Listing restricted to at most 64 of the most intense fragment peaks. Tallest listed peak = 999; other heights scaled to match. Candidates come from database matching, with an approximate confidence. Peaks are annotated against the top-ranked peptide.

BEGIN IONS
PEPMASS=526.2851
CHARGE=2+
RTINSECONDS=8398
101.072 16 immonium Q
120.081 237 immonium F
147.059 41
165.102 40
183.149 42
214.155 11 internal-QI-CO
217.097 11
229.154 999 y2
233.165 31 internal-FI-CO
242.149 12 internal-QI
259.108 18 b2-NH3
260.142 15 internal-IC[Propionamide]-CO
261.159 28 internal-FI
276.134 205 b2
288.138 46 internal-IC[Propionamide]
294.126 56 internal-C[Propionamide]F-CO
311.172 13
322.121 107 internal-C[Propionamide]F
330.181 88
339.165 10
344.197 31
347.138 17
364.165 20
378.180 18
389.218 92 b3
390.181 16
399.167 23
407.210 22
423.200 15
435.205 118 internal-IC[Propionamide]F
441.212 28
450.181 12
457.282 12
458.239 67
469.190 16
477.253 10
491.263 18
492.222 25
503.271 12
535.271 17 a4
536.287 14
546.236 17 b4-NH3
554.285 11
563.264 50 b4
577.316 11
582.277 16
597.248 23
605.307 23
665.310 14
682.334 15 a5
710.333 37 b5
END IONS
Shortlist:
1. FQIC[Propionamide]FIPI (70%)
2. something else (30%)
Precursor neutral mass: 1050.556 Da

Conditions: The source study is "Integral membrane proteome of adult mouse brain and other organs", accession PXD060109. Species sampled: Mus musculus. Recorded for this sample: genotype: wild type; material: intestine; extract: integral membrane fraction (carbonate-extracted); time: adult. Protease used: trypsin.